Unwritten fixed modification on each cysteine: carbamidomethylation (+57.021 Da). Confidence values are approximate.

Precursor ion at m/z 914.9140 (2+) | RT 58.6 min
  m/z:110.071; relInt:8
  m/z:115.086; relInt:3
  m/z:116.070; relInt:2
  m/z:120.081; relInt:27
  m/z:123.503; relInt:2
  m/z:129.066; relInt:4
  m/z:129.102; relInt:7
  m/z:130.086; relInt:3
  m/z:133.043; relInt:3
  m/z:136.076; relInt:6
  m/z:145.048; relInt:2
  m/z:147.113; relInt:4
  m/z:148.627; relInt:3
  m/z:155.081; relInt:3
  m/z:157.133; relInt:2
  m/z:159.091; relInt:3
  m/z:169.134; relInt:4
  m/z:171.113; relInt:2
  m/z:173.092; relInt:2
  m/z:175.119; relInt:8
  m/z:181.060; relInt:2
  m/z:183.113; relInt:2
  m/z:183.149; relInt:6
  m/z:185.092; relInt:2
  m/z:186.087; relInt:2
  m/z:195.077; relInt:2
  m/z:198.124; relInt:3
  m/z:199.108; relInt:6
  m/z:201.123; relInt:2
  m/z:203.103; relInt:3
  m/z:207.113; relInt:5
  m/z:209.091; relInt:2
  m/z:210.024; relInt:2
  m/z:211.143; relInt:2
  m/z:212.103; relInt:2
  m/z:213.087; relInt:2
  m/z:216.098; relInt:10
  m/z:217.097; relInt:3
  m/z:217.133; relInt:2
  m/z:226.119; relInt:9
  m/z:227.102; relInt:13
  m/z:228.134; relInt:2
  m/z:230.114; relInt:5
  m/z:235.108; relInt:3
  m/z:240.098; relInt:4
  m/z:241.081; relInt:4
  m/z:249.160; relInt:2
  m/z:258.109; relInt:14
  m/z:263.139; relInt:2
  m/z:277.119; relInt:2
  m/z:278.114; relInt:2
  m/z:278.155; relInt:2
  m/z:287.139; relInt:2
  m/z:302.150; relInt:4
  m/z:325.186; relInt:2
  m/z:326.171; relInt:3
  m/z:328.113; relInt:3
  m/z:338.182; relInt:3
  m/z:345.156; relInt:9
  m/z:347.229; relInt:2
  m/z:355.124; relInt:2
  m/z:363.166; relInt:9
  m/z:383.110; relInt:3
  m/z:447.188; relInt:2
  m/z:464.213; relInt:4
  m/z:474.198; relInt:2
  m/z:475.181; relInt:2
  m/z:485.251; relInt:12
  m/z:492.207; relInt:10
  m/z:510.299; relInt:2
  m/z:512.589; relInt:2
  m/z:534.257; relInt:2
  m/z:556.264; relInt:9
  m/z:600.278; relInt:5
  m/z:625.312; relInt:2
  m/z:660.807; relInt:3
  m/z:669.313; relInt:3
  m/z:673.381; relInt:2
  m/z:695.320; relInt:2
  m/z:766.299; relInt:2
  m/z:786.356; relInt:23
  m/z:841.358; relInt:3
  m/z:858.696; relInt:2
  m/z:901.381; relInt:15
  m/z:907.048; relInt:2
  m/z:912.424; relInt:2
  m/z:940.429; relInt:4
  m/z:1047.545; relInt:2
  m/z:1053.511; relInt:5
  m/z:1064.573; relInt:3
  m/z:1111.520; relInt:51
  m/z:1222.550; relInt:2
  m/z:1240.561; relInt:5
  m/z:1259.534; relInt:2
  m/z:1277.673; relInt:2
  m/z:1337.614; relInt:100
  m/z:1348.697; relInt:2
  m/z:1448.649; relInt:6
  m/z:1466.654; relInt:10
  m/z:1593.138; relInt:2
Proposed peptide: FSQEPEPIDWDFYR
ID confidence: 99%
Modified residues: none | Elemental formula: C86H113N19O26 | Theoretical neutral mass: 1827.8104 Da | Mass error: +1.7 ppm | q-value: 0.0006 | Neutral mass: 1827.813 Da | Order not fixed by the main ion series: F1-S2, P7-I8
Peak labels: y1+ at 175.119, y2+ at 338.182, y3+ at 485.251, y4+ at 600.278, y5+ at 786.356, y6+ at 901.381, y8+ at 1111.520, y8++ at 556.264, y9+ at 1240.561, y10+ at 1337.614, y10++ at 669.313, y11+ at 1466.654, b2+ at 235.108, b3+ at 363.166, b4+ at 492.207, y9-H2O+ at 1222.550, y11-H2O+ at 1448.649, b2-H2O+ at 217.097, b3-H2O+ at 345.156, b4-H2O+ at 474.198, b4-NH3+ at 475.181, a2+ at 207.113, a4+ at 464.213, PI-CO internal at 183.149, EP-CO internal at 199.108, EP-H2O internal at 209.091, PI internal at 211.143, SQ internal at 216.098, EP internal at 227.102, QE-CO internal at 230.114, QE-H2O internal at 240.098, QE internal at 258.109, PID internal at 326.171, immonium F at 120.081, immonium Y at 136.076, immonium W at 159.091

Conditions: Recorded for this sample: organism: Brassica napus; material: rapeseed protein isolate; extract: alkaline extraction, acid precipitation, soluble at pH 7.2, ultrafiltration 3 kDa. The protein sample was treated with trypsin for digestion. For these measurements the instrument was Orbitrap Exploris 480 and fragmentation was done by HCD.